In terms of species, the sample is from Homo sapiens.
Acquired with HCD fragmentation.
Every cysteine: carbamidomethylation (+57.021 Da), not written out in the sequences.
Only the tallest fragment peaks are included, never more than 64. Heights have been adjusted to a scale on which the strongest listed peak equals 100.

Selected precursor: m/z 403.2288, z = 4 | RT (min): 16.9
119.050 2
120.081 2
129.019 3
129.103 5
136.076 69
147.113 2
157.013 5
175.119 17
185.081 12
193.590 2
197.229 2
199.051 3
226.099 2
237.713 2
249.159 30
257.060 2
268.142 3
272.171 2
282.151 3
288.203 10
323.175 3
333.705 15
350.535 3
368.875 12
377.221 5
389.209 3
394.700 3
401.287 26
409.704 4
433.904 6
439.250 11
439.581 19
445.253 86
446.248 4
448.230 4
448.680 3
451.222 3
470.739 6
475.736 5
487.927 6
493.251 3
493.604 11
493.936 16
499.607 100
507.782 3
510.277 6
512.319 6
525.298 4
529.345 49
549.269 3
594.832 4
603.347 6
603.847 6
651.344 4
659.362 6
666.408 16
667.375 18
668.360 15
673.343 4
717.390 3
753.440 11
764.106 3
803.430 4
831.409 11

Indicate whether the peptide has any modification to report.
No, nothing to report.

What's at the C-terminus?
The residue is arginine (R).

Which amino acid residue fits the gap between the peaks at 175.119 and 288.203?
With a residue mass of 113.084, leucine or isoleucine (L/I) matches the gap of 113.084.

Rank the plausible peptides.
LYQRPQASHQLLR
P(correct): 0.99
Also possible: n/a

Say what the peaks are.
136.076	Y immonium
175.119	y1
249.159	a2
288.203	y2
333.705	y5^2
350.535	y9^3
377.221	y6^2
401.287	y3
445.253	y11^3
448.230	int(YQR)
499.607	y12^3
510.277	int(QRPQ)
512.319	y4-NH3
525.298	y9^2
529.345	y4
594.832	y10-NH3^2
603.347	y10^2
603.847	y10^2 13C
666.408	y5
667.375	y11^2
753.440	y6

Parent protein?
Uroporphyrinogen decarboxylase (UROD, P06132), residues 181 to 193.

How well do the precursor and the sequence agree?
The expected m/z is 403.2285, making the error +0.8 ppm.